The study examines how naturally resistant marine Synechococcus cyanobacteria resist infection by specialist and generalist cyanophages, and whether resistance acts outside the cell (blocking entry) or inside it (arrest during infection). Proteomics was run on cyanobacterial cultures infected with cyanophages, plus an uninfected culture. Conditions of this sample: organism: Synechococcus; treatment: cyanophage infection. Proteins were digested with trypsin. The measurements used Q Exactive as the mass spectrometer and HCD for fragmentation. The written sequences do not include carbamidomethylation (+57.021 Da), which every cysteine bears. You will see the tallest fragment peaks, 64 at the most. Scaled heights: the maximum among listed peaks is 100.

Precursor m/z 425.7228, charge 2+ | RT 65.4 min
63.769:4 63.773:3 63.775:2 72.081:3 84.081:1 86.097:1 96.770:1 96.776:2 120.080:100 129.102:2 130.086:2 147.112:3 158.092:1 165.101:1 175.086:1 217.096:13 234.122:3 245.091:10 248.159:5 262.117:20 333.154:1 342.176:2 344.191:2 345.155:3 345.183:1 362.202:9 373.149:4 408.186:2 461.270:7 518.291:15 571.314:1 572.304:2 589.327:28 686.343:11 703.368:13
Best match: FNAGVNTK [almost certain]
Mods: none; Precursor error: -4.0 ppm; Matched intensity: 87%; Bond coverage: 7 of 7; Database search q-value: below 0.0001
Interpreted peaks:
63.769 4 n/a
63.773 3 n/a
63.775 2 n/a
72.081 3 imm V
84.081 1 imm K-NH3
86.097 1 n/a
96.770 1 n/a
96.776 2 n/a
120.080 100 imm F
129.102 2 y1-H2O
130.086 2 y1-NH3
147.112 3 y1
158.092 1 n/a
165.101 1 n/a
175.086 1 n/a
217.096 13 n/a
234.122 3 a2
245.091 10 b2-NH3
248.159 5 y2
262.117 20 b2
333.154 1 b3
342.176 2 int NAGV
344.191 2 y3-H2O
345.155 3 n/a
345.183 1 n/a
362.202 9 y3
373.149 4 b4-NH3
408.186 2 n/a
461.270 7 y4
518.291 15 y5
571.314 1 y6-H2O
572.304 2 y6-NH3
589.327 28 y6
686.343 11 y7-NH3
703.368 13 y7